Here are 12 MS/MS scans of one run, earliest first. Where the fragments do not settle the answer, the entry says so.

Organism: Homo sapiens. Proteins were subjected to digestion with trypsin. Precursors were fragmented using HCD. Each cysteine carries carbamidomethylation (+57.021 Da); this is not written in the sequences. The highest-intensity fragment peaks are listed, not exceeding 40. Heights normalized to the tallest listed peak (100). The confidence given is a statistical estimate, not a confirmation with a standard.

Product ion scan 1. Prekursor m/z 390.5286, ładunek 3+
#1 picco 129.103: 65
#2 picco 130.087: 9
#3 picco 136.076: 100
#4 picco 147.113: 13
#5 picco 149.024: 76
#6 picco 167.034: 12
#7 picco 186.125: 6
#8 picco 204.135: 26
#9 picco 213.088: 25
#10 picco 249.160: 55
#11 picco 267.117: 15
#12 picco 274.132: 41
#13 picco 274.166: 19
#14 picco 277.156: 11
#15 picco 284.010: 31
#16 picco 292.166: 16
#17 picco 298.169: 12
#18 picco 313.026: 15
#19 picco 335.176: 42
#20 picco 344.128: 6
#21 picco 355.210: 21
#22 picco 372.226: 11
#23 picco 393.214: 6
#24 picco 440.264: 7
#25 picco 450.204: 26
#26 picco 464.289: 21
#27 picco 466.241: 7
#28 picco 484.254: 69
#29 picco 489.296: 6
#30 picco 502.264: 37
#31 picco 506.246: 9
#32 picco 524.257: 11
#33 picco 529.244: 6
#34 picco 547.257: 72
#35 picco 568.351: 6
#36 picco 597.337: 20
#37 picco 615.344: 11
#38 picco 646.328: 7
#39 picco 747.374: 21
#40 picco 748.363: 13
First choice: [Carbamyl]-EIHTVPDMGK
How sure: 0.90
Could also be: -
PTMs: carbamylation on the N-terminus
Precursor error: +7.9 ppm
Explained intensity: 35%
Taxon: Homo sapiens
What each peak is: y1-H2O (129.103) | y1-NH3 (130.087) | y1 (147.113) | y2-H2O (186.125) | y2 (204.135) | y5++ (274.132) | y3 (335.176) | int(PDM) (344.128) | y4 (450.204) | y5-H2O (529.244) | y5 (547.257) | y6 (646.328) | y7 (747.374)

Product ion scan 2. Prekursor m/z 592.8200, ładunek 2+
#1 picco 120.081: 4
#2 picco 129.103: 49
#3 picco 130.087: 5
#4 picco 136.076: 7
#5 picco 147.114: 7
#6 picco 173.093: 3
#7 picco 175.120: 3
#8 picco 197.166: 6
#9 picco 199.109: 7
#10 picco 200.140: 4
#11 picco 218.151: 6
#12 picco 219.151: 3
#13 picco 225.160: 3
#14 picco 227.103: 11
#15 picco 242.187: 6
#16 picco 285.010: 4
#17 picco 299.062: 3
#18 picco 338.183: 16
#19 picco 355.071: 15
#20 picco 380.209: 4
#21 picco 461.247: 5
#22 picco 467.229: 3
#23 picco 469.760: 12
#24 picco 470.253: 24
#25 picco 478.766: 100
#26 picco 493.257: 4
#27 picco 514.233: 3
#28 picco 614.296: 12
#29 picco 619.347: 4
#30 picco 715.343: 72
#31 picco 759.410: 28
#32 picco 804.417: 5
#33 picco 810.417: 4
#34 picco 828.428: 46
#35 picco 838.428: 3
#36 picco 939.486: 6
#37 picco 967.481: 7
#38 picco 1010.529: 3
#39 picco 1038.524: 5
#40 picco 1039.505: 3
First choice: [Carbamyl]-GKKLTFEYR
How sure: 0.90
Could also be: -
PTMs: carbamylation on the N-terminus
Precursor error: -8.0 ppm
Explained intensity: 61%
Taxon: Homo sapiens
What each peak is: immonium F (120.081) | immonium Y (136.076) | y1 (175.120) | int(KL) (242.187) | y2 (338.183) | y3 (467.229) | y7-H2O++ (469.760) | y7-NH3++ (470.253) | y7++ (478.766) | y4 (614.296) | y5 (715.343) | y6-H2O (810.417) | y6 (828.428) | b8 (1010.529)

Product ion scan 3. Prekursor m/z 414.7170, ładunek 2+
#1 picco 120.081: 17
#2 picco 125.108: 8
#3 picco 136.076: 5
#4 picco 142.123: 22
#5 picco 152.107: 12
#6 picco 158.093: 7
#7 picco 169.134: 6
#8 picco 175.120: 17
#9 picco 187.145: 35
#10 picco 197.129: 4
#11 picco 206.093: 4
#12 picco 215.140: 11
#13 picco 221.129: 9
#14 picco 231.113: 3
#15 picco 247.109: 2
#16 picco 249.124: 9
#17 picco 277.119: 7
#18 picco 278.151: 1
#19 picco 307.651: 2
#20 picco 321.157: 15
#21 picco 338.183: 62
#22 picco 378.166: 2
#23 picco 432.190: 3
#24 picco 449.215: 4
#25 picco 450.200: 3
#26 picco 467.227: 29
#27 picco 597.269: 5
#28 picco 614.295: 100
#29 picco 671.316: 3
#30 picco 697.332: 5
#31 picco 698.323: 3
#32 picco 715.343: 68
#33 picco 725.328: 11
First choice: LTFEYR
How sure: 0.99
Could also be: -
PTMs: none
Precursor error: +2.0 ppm
Explained intensity: 86%
Taxon: Homo sapiens
What each peak is: immonium F (120.081) | immonium Y (136.076) | y1-NH3 (158.093) | y1 (175.120) | a2 (187.145) | b2-H2O (197.129) | b2 (215.140) | int(TF-CO) (221.129) | int(TF-H2O) (231.113) | int(TF) (249.124) | int(FE) (277.119) | y4++ (307.651) | y2-NH3 (321.157) | y2 (338.183) | int(TFE) (378.166) | y3-H2O (449.215) | y3-NH3 (450.200) | y3 (467.227) | y4-NH3 (597.269) | y4 (614.295) | y5-H2O (697.332) | y5-NH3 (698.323) | y5 (715.343)

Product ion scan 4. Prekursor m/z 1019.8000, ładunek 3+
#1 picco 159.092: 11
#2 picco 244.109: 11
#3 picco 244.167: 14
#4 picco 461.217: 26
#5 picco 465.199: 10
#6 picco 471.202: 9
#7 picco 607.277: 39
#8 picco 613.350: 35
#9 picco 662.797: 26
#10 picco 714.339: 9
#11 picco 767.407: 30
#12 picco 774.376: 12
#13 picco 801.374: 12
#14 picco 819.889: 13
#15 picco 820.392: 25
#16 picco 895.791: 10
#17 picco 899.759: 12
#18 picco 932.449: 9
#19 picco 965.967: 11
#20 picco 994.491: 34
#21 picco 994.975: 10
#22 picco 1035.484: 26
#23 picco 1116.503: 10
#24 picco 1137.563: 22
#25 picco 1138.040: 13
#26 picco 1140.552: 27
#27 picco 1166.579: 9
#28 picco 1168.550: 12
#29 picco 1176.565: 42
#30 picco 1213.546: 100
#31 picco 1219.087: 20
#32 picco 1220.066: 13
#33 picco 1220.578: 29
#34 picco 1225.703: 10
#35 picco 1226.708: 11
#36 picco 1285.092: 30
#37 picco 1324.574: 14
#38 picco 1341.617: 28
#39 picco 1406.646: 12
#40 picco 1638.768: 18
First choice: GSTGWESPSVTSQN[Deamidated]PTVQPGGEHMNSWAK
How sure: 0.50
Could also be: GSTGWESPSVTSQNPTVQPGGEHMNSWAK selected as M+1 (0.25); GSTGWESPSVTSQ[Deamidated]NPTVQPGGEHMNSWAK (0.15)
Taxon: Homo sapiens
What each peak is, taking the likeliest candidate: immonium W (159.092) | int(GW) (244.109) | b5-H2O (471.202) | y11++ (607.277) | y12-NH3++ (662.797) | y15++ (819.889) | y15++ isotope (820.392) | y17-H2O++ (932.449) | y19++ (1035.484) | y10 (1116.503) | y22-NH3++ (1168.550) | y11 (1213.546) | y23++ (1220.578) | y24++ (1285.092) | y12-NH3 (1324.574) | y12 (1341.617) | y26++ (1406.646) | y15 (1638.768)

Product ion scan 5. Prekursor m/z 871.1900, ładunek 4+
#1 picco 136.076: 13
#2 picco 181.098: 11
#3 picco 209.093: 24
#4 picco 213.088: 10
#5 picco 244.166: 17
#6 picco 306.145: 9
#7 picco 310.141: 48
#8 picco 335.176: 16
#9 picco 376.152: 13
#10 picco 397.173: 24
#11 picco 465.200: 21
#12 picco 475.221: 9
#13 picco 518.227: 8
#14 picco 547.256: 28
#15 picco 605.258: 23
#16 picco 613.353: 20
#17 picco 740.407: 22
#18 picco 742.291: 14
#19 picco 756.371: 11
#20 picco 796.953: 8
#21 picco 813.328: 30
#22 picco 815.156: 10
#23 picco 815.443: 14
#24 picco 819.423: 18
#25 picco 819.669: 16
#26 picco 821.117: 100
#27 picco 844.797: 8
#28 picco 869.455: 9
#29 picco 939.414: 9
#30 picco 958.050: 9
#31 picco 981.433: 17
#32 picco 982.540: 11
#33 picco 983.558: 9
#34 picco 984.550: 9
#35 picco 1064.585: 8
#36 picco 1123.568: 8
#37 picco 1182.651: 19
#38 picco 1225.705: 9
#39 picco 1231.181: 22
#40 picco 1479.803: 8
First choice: [Gln->pyro-Glu]-QPPPDSSEEAPPATQNFIIPKKEIHTVPDMGK
How sure: 0.90
Could also be: -
PTMs: cyclisation to pyroglutamate on the N-terminus
Precursor error: +2.1 ppm
Explained intensity: 56%
Taxon: Homo sapiens
What each peak is: a2 (181.098) | b2 (209.093) | int(PD) (213.088) | b3 (306.145) | int(PPD) (310.141) | y3 (335.176) | int(PPDS) (397.173) | b5 (518.227) | y5 (547.256) | b6 (605.258) | y13++ (740.407) | y14++ (796.953) | y22+++ (821.117) | y23+++ (844.797) | y21++ (1182.651) | y22++ (1231.181) | y13 (1479.803)

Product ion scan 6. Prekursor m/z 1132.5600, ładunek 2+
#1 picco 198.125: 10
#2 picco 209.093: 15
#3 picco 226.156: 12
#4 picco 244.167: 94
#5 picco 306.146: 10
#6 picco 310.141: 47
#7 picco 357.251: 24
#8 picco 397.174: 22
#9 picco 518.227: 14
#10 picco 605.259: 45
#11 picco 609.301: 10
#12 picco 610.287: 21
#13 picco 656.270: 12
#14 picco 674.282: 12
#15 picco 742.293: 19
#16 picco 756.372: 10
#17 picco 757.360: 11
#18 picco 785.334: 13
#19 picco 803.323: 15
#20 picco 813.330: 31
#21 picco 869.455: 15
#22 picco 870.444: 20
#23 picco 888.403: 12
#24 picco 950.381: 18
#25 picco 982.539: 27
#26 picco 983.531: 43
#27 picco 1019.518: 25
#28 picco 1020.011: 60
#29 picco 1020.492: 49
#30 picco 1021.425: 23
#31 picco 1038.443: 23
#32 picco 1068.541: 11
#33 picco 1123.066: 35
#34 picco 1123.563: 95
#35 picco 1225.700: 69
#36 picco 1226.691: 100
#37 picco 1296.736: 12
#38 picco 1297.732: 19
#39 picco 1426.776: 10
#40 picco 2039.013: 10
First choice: QPPPDSSEEAPPATQN[Deamidated]FIIPK
How sure: 0.60
Could also be: QPPPDSSEEAPPATQ[Deamidated]NFIIPK (0.30)
Localization is not certain.
Taxon: Homo sapiens
What each peak is, taking the likeliest candidate: a2 (198.125) | b2-NH3 (209.093) | y2-H2O (226.156) | y2 (244.167) | b3-NH3 (306.146) | int(PPD) (310.141) | y3 (357.251) | int(PPDS) (397.174) | b5-NH3 (518.227) | b6-NH3 (605.259) | int(PPATQN[Deamidated]) (610.287) | b9-NH3 (950.381) | y19++ (1020.011) | b10-NH3 (1021.425) | b10 (1038.443) | y20++ (1068.541) | parent-H2O++ (1123.563) | y11 (1226.691) | y12 (1297.732) | y13 (1426.776) | y19 (2039.013)

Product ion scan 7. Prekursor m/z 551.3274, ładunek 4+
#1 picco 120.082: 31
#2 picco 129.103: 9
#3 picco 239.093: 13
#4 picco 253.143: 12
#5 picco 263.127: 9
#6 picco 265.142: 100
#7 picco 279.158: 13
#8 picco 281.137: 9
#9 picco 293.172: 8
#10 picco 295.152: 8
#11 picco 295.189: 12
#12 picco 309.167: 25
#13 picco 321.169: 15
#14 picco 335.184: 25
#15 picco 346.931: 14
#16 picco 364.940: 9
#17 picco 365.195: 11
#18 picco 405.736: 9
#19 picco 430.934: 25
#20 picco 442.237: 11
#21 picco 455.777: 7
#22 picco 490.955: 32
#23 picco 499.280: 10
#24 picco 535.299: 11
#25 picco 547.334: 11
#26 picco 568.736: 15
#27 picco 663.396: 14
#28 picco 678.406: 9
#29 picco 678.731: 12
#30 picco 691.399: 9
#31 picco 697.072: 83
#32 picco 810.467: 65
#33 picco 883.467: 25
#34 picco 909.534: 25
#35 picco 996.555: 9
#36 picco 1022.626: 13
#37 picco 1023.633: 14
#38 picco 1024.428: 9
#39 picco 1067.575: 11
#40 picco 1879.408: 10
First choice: IGVLRVDDQIAIVFKVFNR
How sure: 0.90
Could also be: -
PTMs: none
Precursor error: +5.5 ppm
Explained intensity: 37%
Taxon: Homo sapiens
What each peak is: immonium F (120.082) | y6++ (405.736) | y4 (535.299) | y9++ (547.334) | y5 (663.396) | y18+++ (697.072) | y6 (810.467) | y7 (909.534) | b9 (996.555) | y8 (1022.626) | y8 isotope (1023.633)

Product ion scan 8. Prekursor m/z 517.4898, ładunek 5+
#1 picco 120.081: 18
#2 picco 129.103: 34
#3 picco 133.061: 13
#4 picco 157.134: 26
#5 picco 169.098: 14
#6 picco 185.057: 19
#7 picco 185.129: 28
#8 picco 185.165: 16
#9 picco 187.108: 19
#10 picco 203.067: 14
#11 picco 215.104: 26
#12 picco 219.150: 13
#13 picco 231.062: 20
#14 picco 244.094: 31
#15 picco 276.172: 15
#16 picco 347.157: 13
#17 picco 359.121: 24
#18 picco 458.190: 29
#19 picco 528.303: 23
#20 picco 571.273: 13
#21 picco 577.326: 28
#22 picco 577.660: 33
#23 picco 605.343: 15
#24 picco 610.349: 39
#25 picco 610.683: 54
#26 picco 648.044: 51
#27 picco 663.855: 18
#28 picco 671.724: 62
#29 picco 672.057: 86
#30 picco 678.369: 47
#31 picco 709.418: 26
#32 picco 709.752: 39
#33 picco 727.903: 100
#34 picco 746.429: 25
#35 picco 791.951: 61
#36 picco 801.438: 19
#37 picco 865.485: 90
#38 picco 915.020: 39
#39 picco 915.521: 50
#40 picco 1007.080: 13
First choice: VDDQIAIVFKVFNRYLEVMRK
How sure: 0.90
Could also be: -
PTMs: none
Precursor error: +3.2 ppm
Explained intensity: 87%
Taxon: Homo sapiens
What each peak is: immonium F (120.081) | y1-H2O (129.103) | int(IA-CO) (157.134) | int(IA) (185.129) | a2 (187.108) | int(DD-CO) (203.067) | b2 (215.104) | int(DD) (231.062) | int(DQ) (244.094) | int(FK) (276.172) | int(DDQ) (359.121) | b4 (458.190) | y12+++ (528.303) | b5 (571.273) | y13+++ (577.326) | y13+++ isotope (577.660) | y14+++ (610.349) | y14+++ isotope (610.683) | y15+++ (648.044) | y16+++ (671.724) | y16+++ isotope (672.057) | y10++ (678.369) | y17+++ (709.418) | y17+++ isotope (709.752) | y11++ (727.903) | y12++ (791.951) | y13++ (865.485) | y14++ (915.020) | y14++ isotope (915.521) | y16++ (1007.080)

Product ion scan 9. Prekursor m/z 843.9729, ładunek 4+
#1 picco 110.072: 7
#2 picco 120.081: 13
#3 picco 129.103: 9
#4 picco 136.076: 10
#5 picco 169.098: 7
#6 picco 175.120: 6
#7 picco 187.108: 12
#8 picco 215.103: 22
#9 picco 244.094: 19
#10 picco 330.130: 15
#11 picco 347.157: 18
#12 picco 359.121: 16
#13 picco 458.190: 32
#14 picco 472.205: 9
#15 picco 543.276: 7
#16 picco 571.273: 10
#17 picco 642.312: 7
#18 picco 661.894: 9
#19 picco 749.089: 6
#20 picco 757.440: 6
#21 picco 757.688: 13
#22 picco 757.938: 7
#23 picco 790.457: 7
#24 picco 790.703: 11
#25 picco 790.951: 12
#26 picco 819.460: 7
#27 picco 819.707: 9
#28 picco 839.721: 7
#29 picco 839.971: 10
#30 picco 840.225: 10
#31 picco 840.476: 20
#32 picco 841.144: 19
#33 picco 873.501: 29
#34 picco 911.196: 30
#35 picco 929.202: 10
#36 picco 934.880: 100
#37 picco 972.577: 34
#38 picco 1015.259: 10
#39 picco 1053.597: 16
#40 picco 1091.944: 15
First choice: VDDQIAIVFKVFNRYLEVMRKLQKTYR
How sure: 0.90
Could also be: -
PTMs: none
Precursor error: +2.5 ppm
Explained intensity: 77%
Taxon: Homo sapiens
What each peak is: immonium F (120.081) | immonium Y (136.076) | y1 (175.120) | a2 (187.108) | b2 (215.103) | int(DQ) (244.094) | b3 (330.130) | int(DDQ) (359.121) | b4 (458.190) | int(DDQI) (472.205) | a5 (543.276) | b5 (571.273) | b6 (642.312) | y10++ (661.894) | y6-H2O (790.457) | parent-NH3++++ (839.721) | parent-NH3++++ isotope (839.971) | parent-NH3++++ 2nd isotope (840.225) | y19+++ (840.476) | y20+++ (873.501) | y21+++ (911.196) | y22+++ (934.880) | y23+++ (972.577) | y24+++ (1015.259) | y25+++ (1053.597) | y26+++ (1091.944)

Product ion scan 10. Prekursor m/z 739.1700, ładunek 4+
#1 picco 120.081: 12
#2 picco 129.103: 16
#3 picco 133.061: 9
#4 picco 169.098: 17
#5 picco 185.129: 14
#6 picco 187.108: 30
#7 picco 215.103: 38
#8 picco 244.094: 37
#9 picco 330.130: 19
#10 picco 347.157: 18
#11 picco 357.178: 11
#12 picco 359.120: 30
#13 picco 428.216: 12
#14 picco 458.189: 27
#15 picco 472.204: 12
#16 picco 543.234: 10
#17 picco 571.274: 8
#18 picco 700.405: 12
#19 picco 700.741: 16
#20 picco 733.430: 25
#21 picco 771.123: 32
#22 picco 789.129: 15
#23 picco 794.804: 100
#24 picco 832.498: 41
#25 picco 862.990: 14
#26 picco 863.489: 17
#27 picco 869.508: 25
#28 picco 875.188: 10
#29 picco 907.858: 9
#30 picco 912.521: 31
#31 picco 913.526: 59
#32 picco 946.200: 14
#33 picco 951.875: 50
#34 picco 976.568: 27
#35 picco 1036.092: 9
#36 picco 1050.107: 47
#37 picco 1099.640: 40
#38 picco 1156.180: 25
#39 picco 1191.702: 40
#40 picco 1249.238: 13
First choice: VDDQIAIVFKVFNRYLEVMRKLQK selected as M+1
How sure: 0.90
Could also be: -
PTMs: none
Explained intensity: 86%
Taxon: Homo sapiens
What each peak is: immonium F (120.081) | y1-H2O (129.103) | int(IA) (185.129) | a2 (187.108) | b2 (215.103) | int(DQ) (244.094) | b3 (330.130) | int(DQI) (357.178) | int(DDQ) (359.120) | int(DQIA) (428.216) | b4 (458.189) | int(DDQI) (472.204) | b5 (571.274) | y16+++ (700.405) | y16+++ isotope (700.741) | y17+++ (733.430) | y18+++ (771.123) | y19+++ (794.804) | y20+++ (832.498) | y13++ (862.990) | y13++ isotope (863.489) | y21+++ (875.188) | y14++ (912.521) | y22+++ (913.526) | y23+++ (951.875) | y15++ (976.568) | y16++ (1050.107) | y17++ (1099.640) | y18++ (1156.180) | y19++ (1191.702)

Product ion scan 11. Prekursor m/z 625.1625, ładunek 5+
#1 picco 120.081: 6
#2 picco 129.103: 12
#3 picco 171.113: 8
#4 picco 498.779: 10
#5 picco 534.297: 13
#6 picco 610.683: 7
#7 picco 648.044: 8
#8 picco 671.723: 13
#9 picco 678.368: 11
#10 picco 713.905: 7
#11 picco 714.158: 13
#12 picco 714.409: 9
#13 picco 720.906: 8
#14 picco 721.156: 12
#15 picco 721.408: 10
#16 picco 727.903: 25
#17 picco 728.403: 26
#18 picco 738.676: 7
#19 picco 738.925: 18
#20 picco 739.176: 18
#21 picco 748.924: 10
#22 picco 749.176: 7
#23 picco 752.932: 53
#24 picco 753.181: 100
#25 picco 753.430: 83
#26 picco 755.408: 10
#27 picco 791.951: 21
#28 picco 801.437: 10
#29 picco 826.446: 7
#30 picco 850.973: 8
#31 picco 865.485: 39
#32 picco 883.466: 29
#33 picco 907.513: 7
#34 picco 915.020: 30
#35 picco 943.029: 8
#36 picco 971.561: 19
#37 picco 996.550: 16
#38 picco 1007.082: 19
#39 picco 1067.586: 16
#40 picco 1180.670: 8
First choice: IGVLRVDDQIAIVFKVFNRYLEVMRK
How sure: 0.90
Could also be: -
PTMs: none
Precursor error: +4.1 ppm
Explained intensity: 37%
Taxon: Homo sapiens
What each peak is: immonium F (120.081) | y1-H2O (129.103) | b2 (171.113) | b9++ (498.779) | y15+++ (648.044) | y16+++ (671.723) | y10++ (678.368) | y11++ (727.903) | y11++ isotope (728.403) | y12++ (791.951) | y13++ (865.485) | y14++ (915.020) | y15++ (971.561) | b9 (996.550) | y16++ (1007.082) | b11 (1180.670)

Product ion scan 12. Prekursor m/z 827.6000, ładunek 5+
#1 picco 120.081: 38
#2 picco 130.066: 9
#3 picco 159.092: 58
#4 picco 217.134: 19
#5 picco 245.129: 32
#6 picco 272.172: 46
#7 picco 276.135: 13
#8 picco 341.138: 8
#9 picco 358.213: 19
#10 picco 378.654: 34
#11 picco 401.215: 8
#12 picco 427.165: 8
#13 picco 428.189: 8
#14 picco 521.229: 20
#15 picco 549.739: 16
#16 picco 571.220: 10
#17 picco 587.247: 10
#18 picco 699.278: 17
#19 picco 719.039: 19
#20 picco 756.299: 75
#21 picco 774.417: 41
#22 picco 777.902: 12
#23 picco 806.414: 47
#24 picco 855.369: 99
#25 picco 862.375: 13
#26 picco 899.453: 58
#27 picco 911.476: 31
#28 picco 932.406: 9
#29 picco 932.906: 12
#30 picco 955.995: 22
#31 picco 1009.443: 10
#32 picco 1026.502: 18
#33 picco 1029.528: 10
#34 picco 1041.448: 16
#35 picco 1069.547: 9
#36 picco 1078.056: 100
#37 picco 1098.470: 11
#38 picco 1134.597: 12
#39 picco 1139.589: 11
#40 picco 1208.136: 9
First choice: MEPAGSQ[Deamidated]GVWGLDDFQFLPFIWGSSQLIDHPYLEPR
How sure: 0.35
Could also be: MEPAGSQGVWGLDDFQ[Deamidated]FLPFIWGSSQLIDHPYLEPR (0.30); MEPAGSQGVWGLDDFQFLPFIWGSSQLIDHPYLEPR selected as M+1 (0.25)
Taxon: Homo sapiens
What each peak is, taking the likeliest candidate: immonium F (120.081) | immonium W (159.092) | int(PF-CO) (217.134) | int(PF) (245.129) | y2 (272.172) | int(FQ) (276.135) | int(FLP) (358.213) | y3 (401.215) | y18+++ (719.039) | y6 (774.417) | y13++ (777.902) | y14++ (806.414) | y15++ (899.453) | y7 (911.476) | y16++ (955.995) | y8 (1026.502) | y17++ (1029.528) | y18-NH3++ (1069.547) | y18++ (1078.056) | y19++ (1134.597) | y9 (1139.589) | y20++ (1208.136)